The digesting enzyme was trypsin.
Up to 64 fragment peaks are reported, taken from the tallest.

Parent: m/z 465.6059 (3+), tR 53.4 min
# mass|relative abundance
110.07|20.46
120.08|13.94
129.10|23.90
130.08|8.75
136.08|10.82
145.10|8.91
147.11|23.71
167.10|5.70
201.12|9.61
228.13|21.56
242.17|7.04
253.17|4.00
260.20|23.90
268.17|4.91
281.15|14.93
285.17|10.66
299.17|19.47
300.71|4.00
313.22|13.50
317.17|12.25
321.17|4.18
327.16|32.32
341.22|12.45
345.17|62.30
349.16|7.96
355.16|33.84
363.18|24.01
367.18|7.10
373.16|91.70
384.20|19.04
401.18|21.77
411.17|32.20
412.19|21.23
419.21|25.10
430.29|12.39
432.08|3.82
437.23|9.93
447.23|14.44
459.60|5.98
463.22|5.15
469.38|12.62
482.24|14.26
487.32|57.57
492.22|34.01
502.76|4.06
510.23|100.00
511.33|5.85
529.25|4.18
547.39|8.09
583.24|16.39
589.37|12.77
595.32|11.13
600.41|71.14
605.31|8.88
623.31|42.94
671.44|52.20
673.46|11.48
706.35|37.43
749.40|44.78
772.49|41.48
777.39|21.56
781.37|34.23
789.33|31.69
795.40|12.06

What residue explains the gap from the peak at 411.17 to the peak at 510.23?
Observed 99.06, residue mass 99.07, matched to valine (V).

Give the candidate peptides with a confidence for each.
HGN[Deamidated]TVLTALGGILK (high)

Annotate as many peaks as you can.
ion	m/z
b(5)+	510.23
y(6)+	600.41
y(5)+	487.32
y(7)+	671.44
b(6)+	623.31
y(8)+	772.49
b(7)-H2O+	706.35
b(5)-H2O+	492.22
b(4)+	411.17
y(1)-H2O+	129.10
y(2)+	260.20
y(1)+	147.11
b(8)-H2O+	777.39
imm(H)	110.07
a(5)+	482.24
LGGI internal	341.22
b(8)+	795.40
a(6)+	595.32
TV internal	201.12
b(6)-H2O+	605.31
parent-H2O+++	459.60
b(11)-H2O++	502.76
y(6)++	300.71

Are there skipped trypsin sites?
Zero.

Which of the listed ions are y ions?
y1, y2, y5, y6, y7 and y8.

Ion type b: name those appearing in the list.
b4, b5, b6 and b8.

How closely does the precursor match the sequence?
Since the calculated m/z is 465.6049, the error works out to +2.1 ppm.